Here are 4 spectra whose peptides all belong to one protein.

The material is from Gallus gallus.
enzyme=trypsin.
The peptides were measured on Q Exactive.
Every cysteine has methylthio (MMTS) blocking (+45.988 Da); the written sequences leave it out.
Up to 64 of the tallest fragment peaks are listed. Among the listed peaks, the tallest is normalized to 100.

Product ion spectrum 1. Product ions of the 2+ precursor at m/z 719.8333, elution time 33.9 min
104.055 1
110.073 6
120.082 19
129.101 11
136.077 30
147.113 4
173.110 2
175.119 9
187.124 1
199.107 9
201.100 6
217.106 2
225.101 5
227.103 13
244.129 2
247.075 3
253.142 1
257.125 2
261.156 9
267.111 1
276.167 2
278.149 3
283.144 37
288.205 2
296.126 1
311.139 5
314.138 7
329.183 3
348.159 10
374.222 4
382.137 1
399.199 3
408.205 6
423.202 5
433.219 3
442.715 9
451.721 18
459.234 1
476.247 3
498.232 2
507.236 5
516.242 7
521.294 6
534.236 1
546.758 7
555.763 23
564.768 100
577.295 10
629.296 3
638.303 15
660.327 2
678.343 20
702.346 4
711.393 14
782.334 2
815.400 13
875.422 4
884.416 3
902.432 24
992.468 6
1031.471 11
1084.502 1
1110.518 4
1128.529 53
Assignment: YFPESHTTEATR (almost certain, 99%)
Explained peaks:
564.77 y10(2+)
1128.53 y10
283.14 a2
136.08 Imm-Y
902.43 y8
555.76 y10-H2O(2+)
678.34 y6
120.08 Imm-F
451.72 y8(2+)
638.30 y11(2+)
227.10 int(PE)
815.40 y7
1031.47 y9
577.30 y5
199.11 int(PE-CO)
442.72 y8-H2O(2+)
175.12 y1
314.14 int(PES)
516.24 y9(2+)
110.07 Imm-H
408.21 y7(2+)
311.14 b2
507.24 y9-H2O(2+)
1110.52 y10-H2O
476.25 y4
399.20 y7-H2O(2+)
629.30 y11-H2O(2+)
884.42 y8-H2O
660.33 y6-H2O
276.17 y2
296.13 int(PES-H2O)

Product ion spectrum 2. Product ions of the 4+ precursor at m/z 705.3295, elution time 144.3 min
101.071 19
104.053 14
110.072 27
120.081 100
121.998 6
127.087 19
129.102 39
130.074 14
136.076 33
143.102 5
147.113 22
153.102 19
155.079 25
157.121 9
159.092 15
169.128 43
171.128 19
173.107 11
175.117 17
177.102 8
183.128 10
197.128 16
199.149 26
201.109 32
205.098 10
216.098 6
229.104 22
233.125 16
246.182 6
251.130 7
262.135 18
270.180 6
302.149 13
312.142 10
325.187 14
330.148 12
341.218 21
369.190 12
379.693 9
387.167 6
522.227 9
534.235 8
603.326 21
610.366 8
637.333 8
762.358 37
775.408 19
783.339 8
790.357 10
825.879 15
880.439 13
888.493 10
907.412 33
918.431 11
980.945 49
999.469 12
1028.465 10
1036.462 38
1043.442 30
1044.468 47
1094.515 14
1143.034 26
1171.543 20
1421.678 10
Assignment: FGPMTPVQFYNEHVKPYFNMEDK (almost certain, 99%)
Explained peaks:
120.08 Imm-F
980.95 y15(2+)
129.10 y1-H2O
1036.46 y16-NH3(2+)
762.36 y18(3+)
907.41 y14(2+)
136.08 Imm-Y
1043.44 y8
110.07 Imm-H
1143.03 y18(2+)
155.08 int(GP)
147.11 y1
1171.54 y9
127.09 int(GP-CO)
101.07 Imm-Q
262.14 y2
197.13 int(PV)
825.88 y13(2+)
104.05 Imm-M
325.19 int(PVQ)
1094.52 y17(2+)
302.15 b3
330.15 int(PMT)
205.10 b2
522.23 y4
783.34 y6
177.10 a2
534.24 b5
387.17 int(GPMT)

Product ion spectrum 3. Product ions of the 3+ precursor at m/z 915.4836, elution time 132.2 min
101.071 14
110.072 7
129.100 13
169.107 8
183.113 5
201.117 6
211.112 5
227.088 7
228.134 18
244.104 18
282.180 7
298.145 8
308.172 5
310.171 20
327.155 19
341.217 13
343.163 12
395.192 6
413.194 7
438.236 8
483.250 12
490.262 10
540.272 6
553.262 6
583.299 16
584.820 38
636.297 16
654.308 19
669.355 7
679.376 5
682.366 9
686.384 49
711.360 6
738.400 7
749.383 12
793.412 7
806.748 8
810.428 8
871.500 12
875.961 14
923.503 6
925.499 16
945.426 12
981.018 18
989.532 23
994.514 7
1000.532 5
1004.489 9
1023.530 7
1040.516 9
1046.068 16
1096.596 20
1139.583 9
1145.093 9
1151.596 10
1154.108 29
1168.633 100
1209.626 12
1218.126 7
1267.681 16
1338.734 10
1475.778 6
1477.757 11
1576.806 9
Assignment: [Gln->pyro-Glu]-QVVQDTIQVFQHAVPAEGKPVTNQK (almost certain, 99%)
Explained peaks:
1168.63 y11
686.38 y6
584.82 y11(2+)
1154.11 y21(2+)
989.53 y18(2+)
1096.60 y20(2+)
310.17 b3
654.31 b6
981.02 y18-NH3(2+)
228.13 int(VQ)
925.50 y17(2+)
1267.68 y12
636.30 b6-H2O
1046.07 y19(2+)
875.96 y16(2+)
101.07 Imm-Q
341.22 int(IQV)
129.10 y1-H2O
871.50 y8
749.38 b7-H2O
343.16 int(VQD)
1209.63 y22-NH3(2+)
1477.76 b13
490.26 y4
1151.60 y11-NH3
1338.73 y13
1576.81 b14
1145.09 y21-H2O(2+)
438.24 b4
110.07 Imm-H
738.40 y14(2+)
994.51 b9
1218.13 y22(2+)
793.41 y15-H2O(2+)
413.19 int(FQH)
282.18 a3
669.36 y6-NH3
1475.78 y14
553.26 b5
1000.53 y9
183.11 a2
308.17 int(HAV)

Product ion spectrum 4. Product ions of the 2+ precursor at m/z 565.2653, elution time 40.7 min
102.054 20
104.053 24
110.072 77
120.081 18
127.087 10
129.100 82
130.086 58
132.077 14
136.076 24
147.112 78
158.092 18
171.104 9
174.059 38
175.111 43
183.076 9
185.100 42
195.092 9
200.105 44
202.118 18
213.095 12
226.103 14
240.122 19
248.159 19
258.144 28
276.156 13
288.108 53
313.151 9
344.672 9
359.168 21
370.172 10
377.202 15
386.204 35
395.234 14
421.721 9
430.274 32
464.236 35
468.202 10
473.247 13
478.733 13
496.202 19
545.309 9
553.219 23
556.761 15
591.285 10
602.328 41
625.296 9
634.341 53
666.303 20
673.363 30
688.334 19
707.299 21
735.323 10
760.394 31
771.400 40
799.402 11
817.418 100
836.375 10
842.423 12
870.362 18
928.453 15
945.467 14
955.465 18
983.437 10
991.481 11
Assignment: [Acetyl]-MNAHGLSTEK (highly likely, 90%)
Explained peaks:
147.11 y1
110.07 Imm-H
130.09 y1-NH3
634.34 y6
771.40 y7
174.06 b1
386.20 y7(2+)
464.24 y4
258.14 y2-H2O
104.05 Imm-M
553.22 b5
666.30 b6
102.05 Imm-E
496.20 b4
377.20 y3
556.76 precursor-NH3(2+)
276.16 y2
735.32 b7-H2O
836.38 b8-H2O
468.20 a4
421.72 y8(2+)

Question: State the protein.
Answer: Bleomycin hydrolase (BLMH, P87362).

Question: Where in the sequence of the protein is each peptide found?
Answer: MNAHGLSTEK (1-10), QVVQDTIQVFQHAVPAEGKPVTNQK (44-68), YFPESHTTEATR (164-175), FGPMTPVQFYNEHVKPYFNMEDK (245-267).

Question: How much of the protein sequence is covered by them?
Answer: 15%, that is 70 of 455 residues.